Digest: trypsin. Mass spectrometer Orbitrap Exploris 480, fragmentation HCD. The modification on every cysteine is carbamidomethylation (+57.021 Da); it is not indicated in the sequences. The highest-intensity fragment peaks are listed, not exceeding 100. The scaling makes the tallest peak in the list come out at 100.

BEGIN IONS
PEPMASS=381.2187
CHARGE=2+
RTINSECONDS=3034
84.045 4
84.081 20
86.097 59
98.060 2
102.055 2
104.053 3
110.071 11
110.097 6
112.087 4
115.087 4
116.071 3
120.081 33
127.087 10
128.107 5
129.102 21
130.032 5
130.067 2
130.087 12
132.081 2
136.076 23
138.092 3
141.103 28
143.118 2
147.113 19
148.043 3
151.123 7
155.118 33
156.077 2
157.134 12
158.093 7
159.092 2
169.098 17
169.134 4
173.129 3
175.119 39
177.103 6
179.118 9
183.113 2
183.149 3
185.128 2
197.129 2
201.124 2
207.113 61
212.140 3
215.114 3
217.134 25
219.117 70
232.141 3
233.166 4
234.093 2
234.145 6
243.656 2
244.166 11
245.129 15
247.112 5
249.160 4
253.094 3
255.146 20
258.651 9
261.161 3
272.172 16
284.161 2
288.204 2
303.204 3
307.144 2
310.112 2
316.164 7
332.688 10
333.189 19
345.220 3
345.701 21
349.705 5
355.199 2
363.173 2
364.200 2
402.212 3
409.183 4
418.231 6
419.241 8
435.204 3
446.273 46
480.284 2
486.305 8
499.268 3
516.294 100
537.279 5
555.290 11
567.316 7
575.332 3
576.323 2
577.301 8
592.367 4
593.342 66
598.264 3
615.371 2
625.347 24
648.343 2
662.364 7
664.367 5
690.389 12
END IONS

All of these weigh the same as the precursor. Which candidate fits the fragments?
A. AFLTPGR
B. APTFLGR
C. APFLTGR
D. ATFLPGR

C, that is, APFLTGR.

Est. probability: 0.99
Peaks accounted for:
86.097,immonium L/I
112.087,immonium R-NH3
120.081,immonium F
141.103,a2
158.093,y1-NH3
169.098,b2
175.119,y1
215.114,y2-NH3
232.141,y2
316.164,b3
333.189,y3
345.701,y6²⁺
446.273,y4
575.332,y5-H2O
593.342,y5
690.389,y6